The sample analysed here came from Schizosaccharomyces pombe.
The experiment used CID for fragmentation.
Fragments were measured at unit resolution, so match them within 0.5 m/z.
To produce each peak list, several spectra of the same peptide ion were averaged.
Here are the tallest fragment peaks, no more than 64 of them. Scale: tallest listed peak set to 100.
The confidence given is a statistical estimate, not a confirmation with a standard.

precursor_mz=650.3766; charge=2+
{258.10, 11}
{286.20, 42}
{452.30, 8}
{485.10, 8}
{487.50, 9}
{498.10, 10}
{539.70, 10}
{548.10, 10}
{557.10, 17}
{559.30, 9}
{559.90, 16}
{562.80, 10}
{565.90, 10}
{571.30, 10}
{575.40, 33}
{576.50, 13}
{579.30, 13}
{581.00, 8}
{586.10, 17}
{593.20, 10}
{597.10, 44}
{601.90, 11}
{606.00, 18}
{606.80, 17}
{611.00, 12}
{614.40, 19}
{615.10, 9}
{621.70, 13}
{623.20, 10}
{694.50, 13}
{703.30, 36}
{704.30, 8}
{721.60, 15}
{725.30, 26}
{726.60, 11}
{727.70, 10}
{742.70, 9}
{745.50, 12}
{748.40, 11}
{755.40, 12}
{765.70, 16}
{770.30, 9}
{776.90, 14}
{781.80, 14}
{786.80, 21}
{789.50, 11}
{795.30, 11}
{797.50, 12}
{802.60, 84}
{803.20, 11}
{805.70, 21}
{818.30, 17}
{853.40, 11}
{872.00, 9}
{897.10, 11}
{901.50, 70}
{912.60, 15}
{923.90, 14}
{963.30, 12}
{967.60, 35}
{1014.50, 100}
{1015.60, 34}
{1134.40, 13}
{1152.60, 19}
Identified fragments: {"y4": 575.40, "y5": 703.30, "y6": 802.60, "y7": 901.50, "y8": 1014.50, "b2": 286.20, "b4": 498.10, "b6": 725.30, "b8": 967.60, "b5-H2O": 579.30, "a2": 258.10, "y4 M+1": 576.50, "y5 M+1": 704.30, "y8 M+1": 1015.60}
Call: VWIVVQEIWK
Match confidence: almost certain
Monoisotopic mass: 1298.7387 Da | Explained intensity: 44% | Bond coverage: 6 of 9 | Protein match: Uncharacterized transcriptional regulatory protein C965.10 (SPCC965.10, O59830) | Position in protein: 490-499 | Taxon: Schizosaccharomyces pombe